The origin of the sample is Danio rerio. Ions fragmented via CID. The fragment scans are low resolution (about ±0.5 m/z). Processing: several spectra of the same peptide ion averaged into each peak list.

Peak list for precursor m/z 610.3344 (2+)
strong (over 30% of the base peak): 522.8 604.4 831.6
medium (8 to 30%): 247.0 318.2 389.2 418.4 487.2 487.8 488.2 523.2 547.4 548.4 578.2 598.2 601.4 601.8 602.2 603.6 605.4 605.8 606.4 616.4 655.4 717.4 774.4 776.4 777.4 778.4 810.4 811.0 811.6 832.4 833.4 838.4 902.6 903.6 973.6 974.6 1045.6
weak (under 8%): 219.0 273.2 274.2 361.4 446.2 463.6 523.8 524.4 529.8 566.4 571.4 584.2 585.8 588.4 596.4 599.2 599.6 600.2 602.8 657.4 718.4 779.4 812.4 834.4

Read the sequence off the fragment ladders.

A neutral mass of 1218.654 Da follows from the precursor at m/z 610.3344 with charge 2+.

y ions in order from the C-terminus, measured from water plus a proton (19.018):
y2 274.2: +255.2 = a gap that could be R + V
y4 547.4: +273.2 = a gap that could be S + W
y5 604.4: +57.0 = G
y6 717.4: +113.0 = L/I
y7 774.4: +57.0 = G
y8 831.6: +57.2 = G
y9 902.6: +71.0 = A
y10 973.6: +71.0 = A
Spacing between the final y ion and MH+: 246.1 = a gap that could be D + M, or F + V, or M(+15.99) + V

Starting from a proton (1.007), the b series reads from the N-terminus:
b 318.2: +317.2 = a gap that could be M + W
b 389.2: +71.0 = A
b 446.2: +57.0 = G
b 616.4: +170.2 = a gap that could be A + V, or G + L/I
b 1045.6: +429.2 = unidentified residues
The last b ion falls 156.1 short of MH+ minus water, which corresponds to R

Given the precursor mass, the b ion at 1045.6 and the y ion at 274.2 break bonds that are 99.1 apart: V

Partial sequence: <246.1>AAGGLG<273.2>VR. Any L could be I.

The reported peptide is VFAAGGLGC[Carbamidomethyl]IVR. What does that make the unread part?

The gap of 246.1 is VF, calculated 246.137.
The gap of 273.2 is C[Carbamidomethyl]I, calculated 273.115.
Total: 1218.654 Da calculated, 1218.654 Da from the precursor.

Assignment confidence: confident, 99%
Fragment ions: 274.2 is y2; 318.2 is b3; 361.4 is a4; 389.2 is b4; 446.2 is b5; 547.4 is y4; 588.4 is a7; 601.4 is precursor-H2O++; 604.4 is y5; 605.4 is y5 isotope; 616.4 is b7; 655.4 is b8-H2O; 717.4 is y6; 774.4 is y7; 831.6 is y8; 832.4 is y8 isotope; 902.6 is y9; 903.6 is y9 isotope; 973.6 is y10; 974.6 is y10 isotope; 1045.6 is b11